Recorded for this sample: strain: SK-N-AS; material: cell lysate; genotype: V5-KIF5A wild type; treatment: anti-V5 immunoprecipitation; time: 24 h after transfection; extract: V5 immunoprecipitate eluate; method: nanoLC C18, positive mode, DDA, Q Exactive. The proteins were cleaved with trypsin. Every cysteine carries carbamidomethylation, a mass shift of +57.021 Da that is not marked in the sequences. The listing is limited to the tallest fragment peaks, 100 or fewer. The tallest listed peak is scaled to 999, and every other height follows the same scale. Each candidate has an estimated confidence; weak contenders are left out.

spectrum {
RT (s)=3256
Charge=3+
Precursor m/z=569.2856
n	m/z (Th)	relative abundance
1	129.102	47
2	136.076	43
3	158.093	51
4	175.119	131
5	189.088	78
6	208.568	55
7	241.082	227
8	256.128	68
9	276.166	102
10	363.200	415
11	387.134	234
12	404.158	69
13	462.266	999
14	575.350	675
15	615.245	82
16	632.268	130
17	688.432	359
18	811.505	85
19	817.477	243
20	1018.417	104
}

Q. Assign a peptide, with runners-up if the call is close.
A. QQM[Oxidation]LDQEELLVSTR 99%

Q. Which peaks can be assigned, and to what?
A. 175.119 y(1) +R, 276.166 y(2) +T, 363.200 y(3) +S, 462.266 y(4) +V, 575.350 y(5) +L, 688.432 y(6) +L, 817.477 y(7) +E, 404.158 b(3) +QQM[Oxidation], 632.268 b(5) +LD, 1018.417 b(8) +QEE, 158.093 y(1)-NH3, 387.134 b(3)-NH3, 615.245 b(5)-NH3, 189.088 internal ST

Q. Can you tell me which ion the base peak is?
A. The peak at m/z 462.266 comes from y(4), that is, the last 4 residues (VSTR), charge 1+.